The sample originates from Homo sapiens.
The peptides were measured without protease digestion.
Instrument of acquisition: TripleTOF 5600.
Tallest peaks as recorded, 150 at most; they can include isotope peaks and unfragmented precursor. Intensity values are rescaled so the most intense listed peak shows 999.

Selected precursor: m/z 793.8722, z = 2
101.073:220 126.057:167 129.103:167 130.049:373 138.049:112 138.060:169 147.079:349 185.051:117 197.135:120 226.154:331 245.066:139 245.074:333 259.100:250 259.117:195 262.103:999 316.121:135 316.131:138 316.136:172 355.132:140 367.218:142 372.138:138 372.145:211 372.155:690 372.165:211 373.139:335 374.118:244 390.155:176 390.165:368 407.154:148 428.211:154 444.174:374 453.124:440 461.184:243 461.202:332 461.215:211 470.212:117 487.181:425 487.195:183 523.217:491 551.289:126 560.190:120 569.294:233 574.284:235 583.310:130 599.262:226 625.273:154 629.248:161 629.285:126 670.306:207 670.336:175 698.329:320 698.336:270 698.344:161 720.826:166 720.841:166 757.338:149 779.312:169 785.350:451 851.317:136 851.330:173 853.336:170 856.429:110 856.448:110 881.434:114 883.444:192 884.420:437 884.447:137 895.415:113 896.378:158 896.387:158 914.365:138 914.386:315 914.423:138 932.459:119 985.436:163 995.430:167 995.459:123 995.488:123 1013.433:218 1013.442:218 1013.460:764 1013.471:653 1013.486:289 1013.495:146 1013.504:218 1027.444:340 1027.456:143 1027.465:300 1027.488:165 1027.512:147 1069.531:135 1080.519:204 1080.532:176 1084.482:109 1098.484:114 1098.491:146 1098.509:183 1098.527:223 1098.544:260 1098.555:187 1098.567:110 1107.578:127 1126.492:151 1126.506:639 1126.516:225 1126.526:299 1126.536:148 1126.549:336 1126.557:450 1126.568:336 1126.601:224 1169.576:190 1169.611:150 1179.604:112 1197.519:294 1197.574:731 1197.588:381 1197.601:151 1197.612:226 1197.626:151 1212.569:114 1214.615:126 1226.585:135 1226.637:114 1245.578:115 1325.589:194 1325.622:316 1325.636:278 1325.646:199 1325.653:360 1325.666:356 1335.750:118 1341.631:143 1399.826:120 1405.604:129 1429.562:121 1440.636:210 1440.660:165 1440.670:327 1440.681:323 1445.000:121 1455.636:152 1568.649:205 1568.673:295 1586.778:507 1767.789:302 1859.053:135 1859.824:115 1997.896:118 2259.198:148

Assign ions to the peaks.
y1+ +Q 147.079, y2+ +D 262.103, y3+ +Q 390.165, y4+ +A 461.202, y5+ +L 574.284, b5+ 569.294, b6+ +E 698.336, b7+ +W 884.420, b8+ +E 1013.460, b9+ +L 1126.549, b10+ +A 1197.574, b11+ +Q 1325.636, b12+ +D 1440.660, b12++ 720.841, y1-NH3+ 130.049, y2-NH3+ 245.074, y3-H2O+ 372.155, y3-NH3+ 373.139, y4-NH3+ 444.174, b5-H2O+ 551.289, b8-H2O+ 995.430, a9+ 1098.544, prec-NH3++ 785.350, int. DEE 374.118

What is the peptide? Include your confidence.
VPKDEEWELAQDQ, near certain, 99%

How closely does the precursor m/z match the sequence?
That is an error of +2.4 ppm, since the calculated m/z is 793.8703.

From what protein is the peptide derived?
Polypeptide N-acetylgalactosaminyltransferase 6 (GALNT6, Q8NCL4), residues 575 to 587.

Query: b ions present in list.
b5, b6, b7, b8, b9, b10, b11 and b12.

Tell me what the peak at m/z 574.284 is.
The ion observed at m/z 574.284 is y5+. It represents the last 5 residues (LAQDQ), charge 1+.